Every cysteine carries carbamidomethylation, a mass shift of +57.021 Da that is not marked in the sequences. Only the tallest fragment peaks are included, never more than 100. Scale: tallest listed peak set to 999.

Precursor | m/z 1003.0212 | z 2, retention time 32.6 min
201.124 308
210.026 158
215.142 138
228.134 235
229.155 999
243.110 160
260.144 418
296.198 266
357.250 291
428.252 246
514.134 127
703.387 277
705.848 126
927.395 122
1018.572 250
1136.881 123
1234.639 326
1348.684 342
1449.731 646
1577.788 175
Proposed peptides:
* LSLNQTNSETTLSGAMKPL [confident]
Formula: C84H145N23O31S; Cleavages seen: 9 of 18; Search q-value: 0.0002; Peptide ends: one end was not made by the enzyme; Stretches of unproven order: L1-S2, L3-N4, S8-E9, T10-L12, S13-M16, P18-L19
Identified fragments: 201.12 (b2) | 228.13 (int LN) | 229.16 (y2) | 243.11 (int NQ) | 260.14 (int MK) | 296.20 (b3-H2O) | 357.25 (y3) | 428.25 (b4) | 703.39 (y7) | 1018.57 (y10) | 1234.64 (y12) | 1348.68 (y13) | 1449.73 (y14) | 1577.79 (y15)

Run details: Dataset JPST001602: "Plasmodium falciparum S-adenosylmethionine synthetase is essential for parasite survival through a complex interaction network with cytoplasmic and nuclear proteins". Conditions of this sample: organism: Plasmodium falciparum; strain: NF54; extract: streptavidin pull-down of biotinylated proteins; method: nanoLC-MS/MS Orbitrap Exploris 480 DDA positive mode. Proteins were proteolysed with trypsin. The spectra were recorded with HCD fragmentation.